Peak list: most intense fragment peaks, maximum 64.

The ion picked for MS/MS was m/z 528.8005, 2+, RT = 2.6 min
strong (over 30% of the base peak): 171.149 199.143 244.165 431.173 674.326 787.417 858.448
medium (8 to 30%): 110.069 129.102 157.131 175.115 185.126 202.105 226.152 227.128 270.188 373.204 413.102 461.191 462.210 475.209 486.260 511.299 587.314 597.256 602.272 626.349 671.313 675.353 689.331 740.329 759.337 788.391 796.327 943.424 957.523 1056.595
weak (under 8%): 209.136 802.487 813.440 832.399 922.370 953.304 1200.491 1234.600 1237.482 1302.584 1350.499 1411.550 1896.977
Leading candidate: VVAISIDDPK
Probability correct: 99%
Also possible: nothing close
Elemental formula: C47H81N11O16 | Share of listed intensity explained: 61% | Cleavages seen: 6 of 9 | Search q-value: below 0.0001 | Residues whose order the peaks leave open: I6-D8, P9-K10
Peak annotations: y1-H2O at 129.102; a2 at 171.149; b2 at 199.143; y2-H2O at 226.152; y2 at 244.165; int(SIDD) at 431.173; y5 at 587.314; y6 at 674.326; y7 at 787.417; b8 at 813.440; y8 at 858.448; y9 at 957.523; p at 1056.595

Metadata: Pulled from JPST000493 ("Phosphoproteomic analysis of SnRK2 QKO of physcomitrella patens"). Conditions of this sample: organism: Physcomitrella patens. Digestion was done with trypsin. The instrument was TripleTOF 5600.